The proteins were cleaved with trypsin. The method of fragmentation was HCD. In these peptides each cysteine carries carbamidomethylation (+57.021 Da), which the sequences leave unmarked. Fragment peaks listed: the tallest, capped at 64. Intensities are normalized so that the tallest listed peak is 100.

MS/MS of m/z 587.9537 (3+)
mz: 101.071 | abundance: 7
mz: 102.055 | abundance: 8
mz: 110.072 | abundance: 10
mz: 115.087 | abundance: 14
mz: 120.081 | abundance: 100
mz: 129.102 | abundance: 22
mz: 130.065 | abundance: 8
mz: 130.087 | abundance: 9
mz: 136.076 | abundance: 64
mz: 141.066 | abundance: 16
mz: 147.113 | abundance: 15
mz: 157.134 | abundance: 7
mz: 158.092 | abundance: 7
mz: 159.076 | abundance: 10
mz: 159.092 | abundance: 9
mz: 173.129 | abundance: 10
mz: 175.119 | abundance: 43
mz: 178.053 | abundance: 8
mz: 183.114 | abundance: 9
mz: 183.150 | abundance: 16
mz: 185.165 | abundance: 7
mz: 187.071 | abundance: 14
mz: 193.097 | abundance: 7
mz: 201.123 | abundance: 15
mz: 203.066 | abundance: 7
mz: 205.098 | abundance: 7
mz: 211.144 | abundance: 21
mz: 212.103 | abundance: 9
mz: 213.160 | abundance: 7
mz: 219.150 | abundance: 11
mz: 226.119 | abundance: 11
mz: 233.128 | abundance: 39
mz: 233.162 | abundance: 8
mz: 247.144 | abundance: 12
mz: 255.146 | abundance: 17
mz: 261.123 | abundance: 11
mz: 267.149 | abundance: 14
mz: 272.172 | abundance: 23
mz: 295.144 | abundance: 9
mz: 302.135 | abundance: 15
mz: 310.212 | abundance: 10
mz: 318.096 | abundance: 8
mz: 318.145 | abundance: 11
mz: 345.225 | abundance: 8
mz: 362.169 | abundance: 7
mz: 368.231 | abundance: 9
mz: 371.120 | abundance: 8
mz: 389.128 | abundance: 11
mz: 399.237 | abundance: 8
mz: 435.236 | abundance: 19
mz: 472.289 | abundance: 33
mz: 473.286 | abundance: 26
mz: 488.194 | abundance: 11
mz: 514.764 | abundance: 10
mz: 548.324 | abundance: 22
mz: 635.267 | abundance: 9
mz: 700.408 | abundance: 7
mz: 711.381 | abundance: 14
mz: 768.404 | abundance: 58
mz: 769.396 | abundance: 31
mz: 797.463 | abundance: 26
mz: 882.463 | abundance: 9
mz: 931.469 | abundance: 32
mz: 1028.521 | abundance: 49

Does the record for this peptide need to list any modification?
No modification to report.

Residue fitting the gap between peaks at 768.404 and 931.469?
Gap of 163.065 observed, consistent with residue mass 163.063 for tyrosine (Y).

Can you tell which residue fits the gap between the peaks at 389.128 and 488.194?
For a gap of 99.066, the match is valine (V), with residue mass 99.068.

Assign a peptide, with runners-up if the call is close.
ADSDVFVPYGYLYPR (prob. 99%)

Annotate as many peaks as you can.
imm F at 120.081; imm Y at 136.076; y1-NH3 at 158.092; a2 at 159.076; y1 at 175.119; b2 at 187.071; int DS at 203.066; int VF-CO at 219.150; int PY-CO at 233.128; int VF at 247.144; y2-NH3 at 255.146; int PY at 261.123; y2 at 272.172; int SDV at 302.135; int DSD at 318.096; int PYG at 318.145; int DVF at 362.169; b4-H2O at 371.120; b4 at 389.128; y3 at 435.236; b5 at 488.194; y8²⁺ at 514.764; y4 at 548.324; b6 at 635.267; y5 at 711.381; y6 at 768.404; y7 at 931.469; y8 at 1028.521

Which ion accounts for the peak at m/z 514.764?
m/z 514.764: y8²⁺, the last 8 residues (PYGYLYPR), charge 2+.

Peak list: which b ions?
b2, b4, b5 and b6.

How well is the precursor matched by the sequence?
The calculated m/z comes out at 587.9543, for an error of -1.0 ppm.

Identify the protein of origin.
Alpha-(1,3)-fucosyltransferase 4 (FUT4, P22083), residues 322 to 336.